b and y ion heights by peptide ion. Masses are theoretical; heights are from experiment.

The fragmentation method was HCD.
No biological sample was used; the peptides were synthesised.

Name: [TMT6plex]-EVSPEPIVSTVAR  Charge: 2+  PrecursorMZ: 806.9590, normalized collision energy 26
359.2128 999 b1
458.2812 999 b2
545.3132 999 b3
771.4086 999 b5
842.5094 999 y8
1068.6047 999 y10
1155.6368 999 y11
1254.7052 500 y12

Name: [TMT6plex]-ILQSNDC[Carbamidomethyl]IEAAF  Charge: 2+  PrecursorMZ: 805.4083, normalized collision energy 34
166.0863 280 y1
237.1234 220 y2
308.1605 40 y3
343.2543 160 b1
456.3383 310 b2
584.3969 629 b3
671.4290 270 b4
785.4719 220 b5
900.4988 559 b6
1060.5294 999 b7
1173.6135 240 b8
1302.6561 210 b9
1373.6932 70 b10

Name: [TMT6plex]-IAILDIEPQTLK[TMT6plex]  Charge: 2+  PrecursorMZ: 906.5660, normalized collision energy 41
343.2543 629 b1
376.2757 490 y1
414.2914 999 b2
489.3598 210 y2
527.3754 509 b3
590.4075 230 y3
640.4595 160 b4
718.4661 50 y4
755.4865 809 b5
815.5188 599 y5
868.5705 130 b6
944.5614 70 y6
997.6131 170 b7
1057.6455 60 y7
1172.6724 40 y8
1285.7565 30 y9
1398.8406 10 y10
1469.8777 10 y11

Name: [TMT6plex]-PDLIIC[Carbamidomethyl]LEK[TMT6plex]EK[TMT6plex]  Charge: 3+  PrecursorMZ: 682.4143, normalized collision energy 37
376.2757 450 y1
431.7917 320 y3++
442.2499 999 b2
496.3130 110 y4++
505.3183 180 y2
552.8551 90 y5++
555.3340 330 b3
632.8704 190 y6++
668.4180 450 b4
689.4124 300 y7++
745.9545 190 y8++
770.9623 120 b9++
781.5021 210 b5
802.4965 599 y9++
835.4836 150 b10++
860.0099 80 y10++
862.5762 130 y3
941.5328 100 b6
991.6188 130 y4
1054.6168 60 b7
1104.7029 130 y5
1183.6594 120 b8
1264.7335 170 y6
1377.8176 130 y7
1490.9016 30 y8

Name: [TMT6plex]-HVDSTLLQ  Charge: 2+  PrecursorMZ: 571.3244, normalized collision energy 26
147.0764 649 y1
260.1605 420 y2
334.6819 30 b4++
373.2445 20 y3
385.2057 250 b5++
441.7478 240 b6++
466.2975 40 b2
498.2898 40 b7++
561.3243 20 y5
581.3245 110 b3
668.3565 50 b4
769.4042 440 b5
882.4882 999 b6
995.5723 559 b7

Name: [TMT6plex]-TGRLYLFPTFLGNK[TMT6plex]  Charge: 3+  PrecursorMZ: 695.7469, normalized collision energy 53
272.6739 999 b3++
329.2159 130 b4++
331.2179 333 b1
376.2757 592 y1
388.2393 278 b2
410.7476 351 b5++
467.2896 204 b6++
490.3187 222 y2
540.8238 111 b7++
544.3405 259 b3
547.3401 703 y3
589.3502 55 b8++
639.8740 37 b9++
657.4245 74 b4
660.4242 222 y4
807.4926 74 y5
820.4879 166 b5
908.5403 37 y6
933.5719 92 b6
1080.6404 55 b7

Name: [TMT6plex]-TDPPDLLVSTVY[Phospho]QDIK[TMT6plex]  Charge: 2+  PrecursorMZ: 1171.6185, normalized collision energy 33
331.2179 50 b1
376.2757 130 y1
446.2448 999 b2
489.3598 190 y2
543.2976 20 b3
604.3867 30 y3
732.4453 30 y4
755.3773 140 b5
868.4614 30 b6
948.9997 80 y14++
975.4750 50 y5
981.5454 50 b7
1074.5433 20 y6
1080.6139 60 b8
1175.5911 30 y7
1262.6230 80 y8
1361.6915 40 y9
1474.7756 20 y10
1587.8596 50 y11
1853.8772 20 b14
1896.9921 120 y14

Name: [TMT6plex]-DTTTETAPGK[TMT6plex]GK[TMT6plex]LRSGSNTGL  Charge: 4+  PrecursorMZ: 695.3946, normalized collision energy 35
132.1019 232 y1
189.1234 256 y2
290.1711 46 y3
345.1971 267 b1
446.2448 116 b2
547.2925 244 b3
610.7036 779 y14+++
625.6979 46 b12+++
634.3826 174 y15+++
648.3402 511 b4
659.8857 70 y11++
663.3926 105 b13+++
668.0652 465 y16+++
711.0793 58 y17+++
715.4263 35 b14+++
730.9035 46 b10++
744.7619 81 y18+++
777.3828 511 b5
791.4006 23 y8
792.4548 58 b17+++
812.1270 151 y20+++
830.4691 209 b18+++
838.5146 116 y12++
864.1516 116 b19+++
867.0253 81 y13++
878.4305 209 b6
883.1588 209 b20+++
915.5517 999 y14++
949.4676 151 b7
951.0703 139 y15++
1001.5941 151 y16++
1066.1154 35 y17++
1116.6393 58 y18++
1167.1631 23 y19++